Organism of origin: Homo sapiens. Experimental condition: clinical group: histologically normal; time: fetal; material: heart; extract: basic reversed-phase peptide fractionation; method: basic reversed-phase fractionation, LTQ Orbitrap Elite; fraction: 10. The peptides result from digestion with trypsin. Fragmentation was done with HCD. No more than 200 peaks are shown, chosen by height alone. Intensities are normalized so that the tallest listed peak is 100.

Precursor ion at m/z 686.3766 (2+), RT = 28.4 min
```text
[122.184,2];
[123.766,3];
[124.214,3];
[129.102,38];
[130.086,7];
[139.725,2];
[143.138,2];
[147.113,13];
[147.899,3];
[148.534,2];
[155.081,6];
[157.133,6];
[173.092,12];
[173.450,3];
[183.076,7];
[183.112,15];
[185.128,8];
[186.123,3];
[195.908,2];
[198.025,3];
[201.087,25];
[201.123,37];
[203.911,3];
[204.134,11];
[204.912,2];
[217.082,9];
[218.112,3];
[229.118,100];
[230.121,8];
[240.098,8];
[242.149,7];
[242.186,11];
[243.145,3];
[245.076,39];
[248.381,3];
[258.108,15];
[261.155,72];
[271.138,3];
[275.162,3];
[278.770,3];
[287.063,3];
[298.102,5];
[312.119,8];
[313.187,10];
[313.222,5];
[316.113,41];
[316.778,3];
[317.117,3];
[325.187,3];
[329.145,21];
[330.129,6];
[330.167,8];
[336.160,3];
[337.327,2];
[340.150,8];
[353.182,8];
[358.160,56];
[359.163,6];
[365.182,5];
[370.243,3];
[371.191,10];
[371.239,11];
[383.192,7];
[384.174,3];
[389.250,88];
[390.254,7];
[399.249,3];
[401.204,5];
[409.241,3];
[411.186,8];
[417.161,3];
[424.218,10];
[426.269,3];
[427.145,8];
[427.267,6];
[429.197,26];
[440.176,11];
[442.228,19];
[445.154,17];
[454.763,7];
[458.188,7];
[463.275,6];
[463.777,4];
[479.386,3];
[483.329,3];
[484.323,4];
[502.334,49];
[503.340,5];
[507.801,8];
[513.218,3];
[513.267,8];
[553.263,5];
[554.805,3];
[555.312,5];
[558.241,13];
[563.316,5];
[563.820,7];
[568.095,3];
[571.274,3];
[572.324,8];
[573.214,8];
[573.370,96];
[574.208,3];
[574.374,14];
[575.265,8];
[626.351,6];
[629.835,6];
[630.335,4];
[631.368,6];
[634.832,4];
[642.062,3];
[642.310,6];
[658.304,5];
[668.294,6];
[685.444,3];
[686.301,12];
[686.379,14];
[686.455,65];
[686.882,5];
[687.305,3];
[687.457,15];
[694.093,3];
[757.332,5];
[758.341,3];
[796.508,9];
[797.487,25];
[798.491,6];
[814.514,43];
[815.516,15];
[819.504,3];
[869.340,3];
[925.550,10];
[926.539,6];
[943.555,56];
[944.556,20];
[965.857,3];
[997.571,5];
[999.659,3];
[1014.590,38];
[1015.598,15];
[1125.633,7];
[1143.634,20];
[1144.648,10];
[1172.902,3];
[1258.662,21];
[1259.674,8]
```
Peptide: LDEAEQIALKGGK (prob. 50%); else LDEAEQLALKGGK (prob. 50%)
I/L variants: identical fragment masses.
Measured neutral mass: 1370.739 Da
Ions assigned (first sequence): 129.102 is y1-H2O, 130.086 is y1-NH3, 147.113 is y1, 157.133 is internal IA-CO, 173.092 is internal EA-CO, 183.076 is internal EA-H2O, 185.128 is internal IA, 186.123 is y2-H2O, 201.087 is internal EA, 201.123 is a2, 204.134 is y2, 217.082 is internal DE-CO, 229.118 is b2, 230.121 is b2 isotope, 240.098 is internal EQ-H2O, 242.149 is internal QI, 242.186 is internal LK, 243.145 is y3-H2O, 245.076 is internal DE, 258.108 is internal EQ, 261.155 is y3, 298.102 is internal DEA-H2O, 312.119 is internal EAE-H2O, 313.187 is internal QIA, 313.222 is internal ALK, 316.113 is internal DEA, 317.117 is internal DEA isotope, 329.145 is internal AEQ, 330.129 is internal EAE, 330.167 is a3, 340.150 is b3-H2O, 353.182 is internal EQI-H2O, 358.160 is b3, 359.163 is b3 isotope, 370.243 is internal ALKG, 371.191 is internal EQI, 371.239 is y4-H2O, 389.250 is y4, 390.254 is y4 isotope, 399.249 is y8-NH3^2, 401.204 is a4, 411.186 is b4-H2O, 426.269 is internal QIAL, 429.197 is b4, 442.228 is internal AEQI, 445.154 is internal DEAE, 458.188 is internal EAEQ, 463.275 is y9-H2O^2, 463.777 is y9-H2O^2 isotope, 502.334 is y5, 503.340 is y5 isotope, 507.801 is y10^2, 558.241 is b5, 563.316 is y11-H2O^2, 563.820 is y11-H2O^2 isotope, 572.324 is y11^2, 573.370 is y6, 574.374 is y6 isotope, 629.835 is y12^2, 630.335 is y12^2 isotope, 668.294 is b6-H2O, 686.379 is prec^2, 686.882 is prec^2 isotope, 797.487 is y8-NH3, 798.491 is y8-NH3 isotope, 814.514 is y8, 815.516 is y8 isotope, 925.550 is y9-H2O, 943.555 is y9, 944.556 is y9 isotope, 997.571 is y10-NH3, 1014.590 is y10, 1015.598 is y10 isotope, 1125.633 is y11-H2O, 1143.634 is y11, 1258.662 is y12, 1259.674 is y12 isotope